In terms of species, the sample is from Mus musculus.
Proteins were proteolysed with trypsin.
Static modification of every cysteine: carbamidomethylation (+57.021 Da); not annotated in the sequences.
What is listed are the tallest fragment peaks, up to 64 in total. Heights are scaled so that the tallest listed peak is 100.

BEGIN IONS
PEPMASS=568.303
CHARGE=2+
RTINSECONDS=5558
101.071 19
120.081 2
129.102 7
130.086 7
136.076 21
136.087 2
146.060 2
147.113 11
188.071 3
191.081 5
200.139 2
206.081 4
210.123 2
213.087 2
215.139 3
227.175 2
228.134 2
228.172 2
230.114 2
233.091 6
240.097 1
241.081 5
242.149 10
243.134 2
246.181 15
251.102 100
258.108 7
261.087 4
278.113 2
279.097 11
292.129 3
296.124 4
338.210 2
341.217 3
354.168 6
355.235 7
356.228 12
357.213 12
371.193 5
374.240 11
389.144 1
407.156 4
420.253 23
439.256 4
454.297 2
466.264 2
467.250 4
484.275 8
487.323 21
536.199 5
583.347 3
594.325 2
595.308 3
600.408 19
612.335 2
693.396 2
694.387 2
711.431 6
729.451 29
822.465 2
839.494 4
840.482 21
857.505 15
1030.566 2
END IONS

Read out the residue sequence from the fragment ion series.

The precursor ion at m/z 568.303 carries charge 2+, so its neutral mass is 1134.591 Da.

Stepping through the y ions from the C-terminus, beginning from water plus a proton (19.018):
y1 147.113: +128.095 = K
y2 246.181: +99.068 = V
y3 374.240: +128.059 = Q
y4 487.323: +113.083 = L/I
y5 600.408: +113.085 = L/I
y6 729.451: +129.043 = E
y7 857.505: +128.054 = Q
The last y ion falls 278.09 short of MH+, which corresponds to possibly D + Y, or F + M, or M + M(+15.99) (order not shown)

Series: b; read from: N-terminus; start: a proton (1.007):
b2 279.097: +278.090 = possibly D + Y, or F + M, or M + M(+15.99) (order not shown)
b3 407.156: +128.059 = Q
b4 536.199: +129.043 = E

These steps get as far as (278.090 Da)QELLQVK, leaving the gaps open. Mass does not tell L from I, so L stands for either.

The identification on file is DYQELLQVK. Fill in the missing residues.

- DY: calculated 278.090, observed 278.090
Peptide mass: 1134.592 Da (calculated).

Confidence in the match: confident
Fragment annotation: 251.10 a2 | 729.45 y6 | 420.25 y7-H2O²⁺ | 136.08 Imm-Y | 487.32 y4 | 840.48 y7-NH3 | 600.41 y5 | 101.07 Imm-Q | 246.18 y2 | 857.51 y7 | 357.21 y3-NH3 | 356.23 y3-H2O | 279.10 b2 | 147.11 y1 | 374.24 y3 | 242.15 internal LQ | 484.28 internal QELL | 355.24 internal LLQ | 258.11 internal QE | 129.10 y1-H2O | 130.09 y1-NH3 | 371.19 internal QEL | 536.20 b4 | 407.16 b3 | 839.49 y7-H2O | 261.09 b2-H2O | 341.22 internal LQV | 292.13 internal YQ | 215.14 internal EL-CO | 243.13 internal EL | 200.14 internal QV-CO | 227.18 internal LL | 228.17 y2-H2O | 228.13 internal QV | 230.11 internal QE-CO | 240.10 internal QE-H2O | 389.14 b3-H2O